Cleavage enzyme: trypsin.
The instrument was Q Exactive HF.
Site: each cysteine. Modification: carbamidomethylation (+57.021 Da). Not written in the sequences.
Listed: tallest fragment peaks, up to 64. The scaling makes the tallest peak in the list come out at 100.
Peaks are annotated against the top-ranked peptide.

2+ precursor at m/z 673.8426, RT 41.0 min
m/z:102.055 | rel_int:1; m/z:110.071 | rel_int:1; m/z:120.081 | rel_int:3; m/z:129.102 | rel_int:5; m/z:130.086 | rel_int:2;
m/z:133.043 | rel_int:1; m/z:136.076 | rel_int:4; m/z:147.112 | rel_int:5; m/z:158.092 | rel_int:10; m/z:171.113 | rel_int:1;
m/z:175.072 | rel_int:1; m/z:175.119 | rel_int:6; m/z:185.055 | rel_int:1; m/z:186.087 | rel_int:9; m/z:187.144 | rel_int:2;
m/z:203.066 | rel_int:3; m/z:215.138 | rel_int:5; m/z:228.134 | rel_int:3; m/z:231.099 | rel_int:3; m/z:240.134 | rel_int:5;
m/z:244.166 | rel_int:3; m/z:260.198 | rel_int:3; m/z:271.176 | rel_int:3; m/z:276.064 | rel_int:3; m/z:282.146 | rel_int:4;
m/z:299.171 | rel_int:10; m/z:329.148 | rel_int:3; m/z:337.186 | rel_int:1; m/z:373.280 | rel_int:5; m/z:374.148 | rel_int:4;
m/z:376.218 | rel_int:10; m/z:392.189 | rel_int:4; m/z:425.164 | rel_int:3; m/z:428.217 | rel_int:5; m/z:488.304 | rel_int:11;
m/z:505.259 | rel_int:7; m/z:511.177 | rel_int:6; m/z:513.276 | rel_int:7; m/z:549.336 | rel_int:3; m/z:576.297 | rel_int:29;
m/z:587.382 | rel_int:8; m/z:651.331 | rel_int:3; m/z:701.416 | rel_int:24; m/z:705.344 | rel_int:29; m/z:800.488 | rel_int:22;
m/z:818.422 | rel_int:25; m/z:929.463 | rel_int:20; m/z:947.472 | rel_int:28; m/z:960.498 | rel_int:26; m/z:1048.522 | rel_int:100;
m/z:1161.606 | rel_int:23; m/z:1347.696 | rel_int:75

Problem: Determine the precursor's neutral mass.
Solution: 1345.671 Da. Working: subtract the proton mass 1.00728 from the m/z, then multiply by 2.

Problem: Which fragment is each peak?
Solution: y1 147.112; y3 376.218; y4 505.259; y5 576.297; y6 705.344; y7 818.422; y8 947.472; y9 1048.522; y10 1161.606; b2 186.087; b3 299.171; y1-H2O 129.102; y1-NH3 130.086; y8-H2O 929.463; b3-NH3 282.146; a2 158.092; a3 271.176; internal LT-CO 187.144; internal LT 215.138; internal TE 231.099; immonium E 102.055

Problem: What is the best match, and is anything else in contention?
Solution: NALTELEAETQK
Confidence: very high, 99%

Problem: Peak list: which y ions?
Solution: y1, y3, y4, y5, y6, y7, y8, y9 and y10.